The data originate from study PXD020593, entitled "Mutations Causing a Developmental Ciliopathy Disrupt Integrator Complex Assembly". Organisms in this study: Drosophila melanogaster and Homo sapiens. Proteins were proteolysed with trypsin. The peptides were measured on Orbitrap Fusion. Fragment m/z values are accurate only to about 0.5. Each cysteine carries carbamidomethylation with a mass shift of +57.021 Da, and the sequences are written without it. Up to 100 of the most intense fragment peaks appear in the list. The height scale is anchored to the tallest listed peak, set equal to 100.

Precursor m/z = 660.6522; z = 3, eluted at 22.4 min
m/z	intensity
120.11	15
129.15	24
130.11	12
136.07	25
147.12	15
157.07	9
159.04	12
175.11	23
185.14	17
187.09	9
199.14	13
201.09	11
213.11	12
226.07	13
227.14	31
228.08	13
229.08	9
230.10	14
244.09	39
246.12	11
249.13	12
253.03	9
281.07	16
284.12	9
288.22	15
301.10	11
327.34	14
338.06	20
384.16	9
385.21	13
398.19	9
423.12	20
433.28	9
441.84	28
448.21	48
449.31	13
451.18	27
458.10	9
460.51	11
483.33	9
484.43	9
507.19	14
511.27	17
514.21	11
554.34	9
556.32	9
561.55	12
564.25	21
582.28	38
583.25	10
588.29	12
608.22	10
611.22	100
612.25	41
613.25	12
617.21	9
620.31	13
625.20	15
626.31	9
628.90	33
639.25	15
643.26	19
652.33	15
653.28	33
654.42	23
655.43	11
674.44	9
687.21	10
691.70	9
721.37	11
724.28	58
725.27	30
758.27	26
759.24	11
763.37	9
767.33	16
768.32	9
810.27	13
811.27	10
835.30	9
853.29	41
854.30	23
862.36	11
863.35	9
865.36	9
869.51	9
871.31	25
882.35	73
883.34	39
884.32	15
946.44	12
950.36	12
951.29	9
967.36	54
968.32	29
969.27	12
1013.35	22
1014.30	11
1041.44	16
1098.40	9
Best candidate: SRPGLAANDMNELYCLR, almost certain
Mods: only the fixed ones | Chemical formula: C82H134N26O27S2 | Error: -0.3 ppm | Share of listed intensity explained: 55% | Bond coverage: 14 of 16 | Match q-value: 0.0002 | Protein: LIM domain-containing protein (stck, Q8INQ9) | Position in protein: 188-204 | Observed mass: 1978.935 Da | Residues whose order the peaks leave open: S1-R2, P3-G4
Fragment ions:
y1: 175.11
y2: 288.22
y3: 448.21
y4: 611.22
y5: 724.28
y6: 853.29
y7: 967.36
y8: 1098.40
b2: 244.09
b4: 398.19
b5: 511.27
b6: 582.28
b7: 653.28
b7^2+: 327.34
b8: 767.33
b8^2+: 384.16
b9: 882.35
b9^2+: 441.84
b10: 1013.35
b10^2+: 507.19
b12^2+: 628.90
y1-H2O: 157.07
y6-H2O: 835.30
y7-NH3: 950.36
b2-H2O: 226.07
b6-H2O or b11^2+: 564.25
Imm-Y: 136.07
y3 isotope: 449.31
b6 isotope: 583.25
y4 isotope: 612.25
y5 isotope: 725.27
b8 isotope: 768.32
y6 isotope: 854.30
b9 isotope: 883.34
y7-NH3 isotope: 951.29
y7 isotope: 968.32
b10 isotope: 1014.30